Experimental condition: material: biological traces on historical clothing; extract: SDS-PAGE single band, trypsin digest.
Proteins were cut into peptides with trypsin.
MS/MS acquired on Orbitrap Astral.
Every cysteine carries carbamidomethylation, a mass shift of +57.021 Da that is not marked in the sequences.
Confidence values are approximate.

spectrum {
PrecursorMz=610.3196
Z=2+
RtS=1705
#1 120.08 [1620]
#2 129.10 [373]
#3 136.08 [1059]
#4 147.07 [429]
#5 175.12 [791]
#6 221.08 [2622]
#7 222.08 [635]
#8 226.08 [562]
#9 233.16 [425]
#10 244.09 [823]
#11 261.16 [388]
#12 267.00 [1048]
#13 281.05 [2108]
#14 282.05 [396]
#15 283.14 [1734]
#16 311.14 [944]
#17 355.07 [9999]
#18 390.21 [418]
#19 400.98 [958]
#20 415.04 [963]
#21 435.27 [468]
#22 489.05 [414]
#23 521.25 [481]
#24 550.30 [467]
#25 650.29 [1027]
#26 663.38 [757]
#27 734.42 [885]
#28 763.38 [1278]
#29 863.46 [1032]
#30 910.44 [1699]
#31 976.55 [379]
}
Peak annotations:
y1 +R 175.12
y3 +FI 435.27
y4 +D 550.30
y5 +I 663.38
y6 +A 734.42
y7 +E 863.46
y8 +L 976.55
b2 +EN 244.09
b2-H2O 226.08
Imm-F 120.08
Suggested sequence: ENLEAIDFIR 85% or ENLEAIDFLR 15%
Modifications: none
Elemental formula: C54H86N14O18
Monoisotopic mass: 1218.6245 Da
Error: +0.2 ppm
Explained intensity: 21%
Measured neutral mass: 1218.625 Da
Another precursor seems to contribute: FYFIEMNTR/2 at m/z 610.79, with b2 311.14, y3 390.21, y4 521.25, y5 650.29, y6 763.38, y7 910.44